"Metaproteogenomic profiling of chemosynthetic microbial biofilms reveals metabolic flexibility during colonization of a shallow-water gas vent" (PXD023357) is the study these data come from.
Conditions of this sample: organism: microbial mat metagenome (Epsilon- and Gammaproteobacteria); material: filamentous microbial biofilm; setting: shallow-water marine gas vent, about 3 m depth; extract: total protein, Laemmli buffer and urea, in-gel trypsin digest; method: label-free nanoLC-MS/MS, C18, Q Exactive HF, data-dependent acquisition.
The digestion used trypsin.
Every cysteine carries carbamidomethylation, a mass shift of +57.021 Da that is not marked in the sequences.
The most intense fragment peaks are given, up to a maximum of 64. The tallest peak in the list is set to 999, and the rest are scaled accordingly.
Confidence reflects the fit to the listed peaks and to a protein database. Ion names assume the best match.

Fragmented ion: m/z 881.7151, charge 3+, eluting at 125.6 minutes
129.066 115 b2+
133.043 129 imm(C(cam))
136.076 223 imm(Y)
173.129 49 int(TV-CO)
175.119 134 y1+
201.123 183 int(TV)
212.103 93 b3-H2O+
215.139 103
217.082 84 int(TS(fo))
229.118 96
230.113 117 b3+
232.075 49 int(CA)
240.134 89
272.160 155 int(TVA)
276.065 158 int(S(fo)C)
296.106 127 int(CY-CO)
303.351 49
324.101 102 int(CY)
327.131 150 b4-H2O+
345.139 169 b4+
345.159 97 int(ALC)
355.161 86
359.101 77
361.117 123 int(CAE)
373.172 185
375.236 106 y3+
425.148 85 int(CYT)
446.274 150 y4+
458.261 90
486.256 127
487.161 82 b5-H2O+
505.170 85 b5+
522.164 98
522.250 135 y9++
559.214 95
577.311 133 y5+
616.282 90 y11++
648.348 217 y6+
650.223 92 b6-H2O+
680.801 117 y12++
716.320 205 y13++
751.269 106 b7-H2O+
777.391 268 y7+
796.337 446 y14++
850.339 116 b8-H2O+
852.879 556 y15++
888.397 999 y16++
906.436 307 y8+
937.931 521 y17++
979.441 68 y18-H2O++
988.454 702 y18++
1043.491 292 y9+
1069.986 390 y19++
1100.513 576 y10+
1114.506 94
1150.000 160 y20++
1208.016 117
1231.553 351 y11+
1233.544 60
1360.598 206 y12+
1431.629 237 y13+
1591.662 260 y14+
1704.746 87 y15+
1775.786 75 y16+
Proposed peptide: AGTS(fo)CYTVALCAEMGHEEAMASIR
Estimated probability: 90%
Other possibilities: none close
Molecular formula: C107H171N31O39S4; Calculated monoisotopic mass: 2642.1233 Da; Precursor mass error: +0.1 ppm; Explained intensity: 88%; Bond coverage: 21 of 23; Observed mass: 2642.123 Da